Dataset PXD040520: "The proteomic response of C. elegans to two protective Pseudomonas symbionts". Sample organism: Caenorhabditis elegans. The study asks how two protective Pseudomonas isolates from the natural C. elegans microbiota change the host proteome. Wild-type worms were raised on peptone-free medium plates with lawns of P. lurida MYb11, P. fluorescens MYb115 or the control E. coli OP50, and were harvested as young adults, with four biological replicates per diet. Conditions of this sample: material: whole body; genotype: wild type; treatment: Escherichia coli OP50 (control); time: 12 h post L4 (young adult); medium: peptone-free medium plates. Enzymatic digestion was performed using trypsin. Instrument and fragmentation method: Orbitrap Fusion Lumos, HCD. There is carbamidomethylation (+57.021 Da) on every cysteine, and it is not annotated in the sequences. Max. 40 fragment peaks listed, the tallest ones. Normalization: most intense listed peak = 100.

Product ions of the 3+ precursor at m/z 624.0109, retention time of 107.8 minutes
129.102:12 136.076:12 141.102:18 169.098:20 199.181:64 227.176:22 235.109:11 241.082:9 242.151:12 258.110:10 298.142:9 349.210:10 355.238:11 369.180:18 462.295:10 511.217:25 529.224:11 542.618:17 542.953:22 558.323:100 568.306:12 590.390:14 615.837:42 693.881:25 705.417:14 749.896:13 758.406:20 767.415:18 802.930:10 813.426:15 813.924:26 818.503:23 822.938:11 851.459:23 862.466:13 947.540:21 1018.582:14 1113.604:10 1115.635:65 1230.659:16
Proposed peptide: LLQEGVDPAELDKLTTK - 0.99
Modified residues: none
Chemical formula: C82H140N20O29
Calculated mass: 1869.0095 Da
Error: +0.7 ppm
Backbone bonds with an ion: 13 of 16
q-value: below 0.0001
Protein's organism: Caenorhabditis elegans
Precursor neutral mass: 1869.011 Da
Residues whose order the peaks leave open: G5-V6
Matched peaks: 129.102 y1-18; 141.102 internal PA-28; 169.098 internal PA; 199.181 a2; 227.176 b2; 242.151 internal LQ; 258.110 internal QE; 298.142 internal PAE; 349.210 y3; 355.238 b3; 369.180 internal GVDP; 462.295 y4; 558.323 y10^2+; 590.390 y5; 615.837 y11^2+; 693.881 y13^2+; 705.417 y6; 749.896 y14-17^2+; 758.406 y14^2+; 802.930 b15-18^2+; 813.426 y15-18^2+; 813.924 y15-17^2+; 818.503 y7; 862.466 b16^2+; 947.540 y8; 1018.582 y9; 1115.635 y10; 1230.659 y11